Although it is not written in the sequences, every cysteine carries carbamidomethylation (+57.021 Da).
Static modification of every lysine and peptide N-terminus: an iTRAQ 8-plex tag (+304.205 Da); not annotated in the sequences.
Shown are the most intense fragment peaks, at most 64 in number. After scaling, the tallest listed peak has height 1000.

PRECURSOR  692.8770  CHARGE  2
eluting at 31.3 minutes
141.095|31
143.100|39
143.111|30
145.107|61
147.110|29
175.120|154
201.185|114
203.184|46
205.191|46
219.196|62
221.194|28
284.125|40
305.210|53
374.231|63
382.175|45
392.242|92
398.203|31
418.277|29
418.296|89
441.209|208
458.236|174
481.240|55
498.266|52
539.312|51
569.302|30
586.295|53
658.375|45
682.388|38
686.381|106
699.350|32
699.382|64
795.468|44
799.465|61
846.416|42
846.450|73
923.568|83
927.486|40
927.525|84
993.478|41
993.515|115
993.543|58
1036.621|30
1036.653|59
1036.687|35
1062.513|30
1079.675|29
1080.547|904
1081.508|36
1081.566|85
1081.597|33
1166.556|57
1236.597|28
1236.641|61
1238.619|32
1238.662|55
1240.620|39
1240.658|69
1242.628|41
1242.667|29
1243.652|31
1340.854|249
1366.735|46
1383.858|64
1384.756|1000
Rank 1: SFFLQPGER
ID confidence: 0.99
Monoisotopic mass: 1383.7454 Da; Matched intensity: 42%; Backbone bonds with an ion: 7 of 8; Observed mass: 1383.739 Da
Peak annotations:
y1 175.120
int. PGE 284.125
intact tag 305.210
b1 392.242
y4-17 441.209
y4 458.236
b2 539.312
y5 586.295
b3 686.381
y6 699.382
b4 799.465
y7 846.450
b5 927.525
y8 993.515
b7 1081.597
parent 1384.756

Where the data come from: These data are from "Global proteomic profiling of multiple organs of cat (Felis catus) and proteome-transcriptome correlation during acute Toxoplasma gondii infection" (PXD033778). The biological material was derived from Felis catus. Sample conditions: time: 7 days post-infection. Proteolytic enzyme: trypsin. Analysis was carried out on TripleTOF 5600.